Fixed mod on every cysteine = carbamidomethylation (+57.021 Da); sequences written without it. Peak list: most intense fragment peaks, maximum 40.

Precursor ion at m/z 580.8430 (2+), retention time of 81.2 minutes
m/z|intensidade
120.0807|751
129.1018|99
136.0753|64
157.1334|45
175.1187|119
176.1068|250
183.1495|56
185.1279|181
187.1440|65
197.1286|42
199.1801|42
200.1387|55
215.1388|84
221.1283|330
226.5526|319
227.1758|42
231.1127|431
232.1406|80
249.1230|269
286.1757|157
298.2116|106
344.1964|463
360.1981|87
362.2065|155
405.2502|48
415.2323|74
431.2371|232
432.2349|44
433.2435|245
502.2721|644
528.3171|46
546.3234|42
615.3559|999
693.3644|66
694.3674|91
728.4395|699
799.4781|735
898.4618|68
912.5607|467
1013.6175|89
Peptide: FTLAILAAQGR
Confidence: 99%
Modifications: none
Mass error: +0.1 ppm
Matched intensity: 87%
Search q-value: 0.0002
Organism: Fervidobacterium changbaicum
Precursor neutral mass: 1159.671 Da
Marked peaks:
  120.0807 F immonium
  157.1334 int. LA-CO
  175.1187 y1+
  185.1279 int. LA
  187.1440 int. TL-CO
  197.1286 int. TL-H2O
  199.1801 int. IL-CO
  215.1388 int. TL
  221.1283 a2+
  227.1758 int. IL
  231.1127 b2-H2O+
  232.1406 y2+
  249.1230 b2+
  286.1757 int. TLA
  298.2116 int. LAI
  344.1964 b3-H2O+
  360.1981 y3+
  362.2065 b3+
  405.2502 a4+
  415.2323 b4-H2O+
  431.2371 y4+
  433.2435 b4+
  502.2721 y5+
  528.3171 b5-H2O+
  546.3234 b5+
  615.3559 y6+
  728.4395 y7+
  799.4781 y8+
  912.5607 y9+
  1013.6175 y10+

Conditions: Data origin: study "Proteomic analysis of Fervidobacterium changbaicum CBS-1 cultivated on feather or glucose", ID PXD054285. The sample was prepared from Fervidobacterium changbaicum. Conditions of this sample: strain: CBS-1; genome: CP026721. Enzyme used for proteolysis: trypsin. Source instrument: Orbitrap Exploris 480.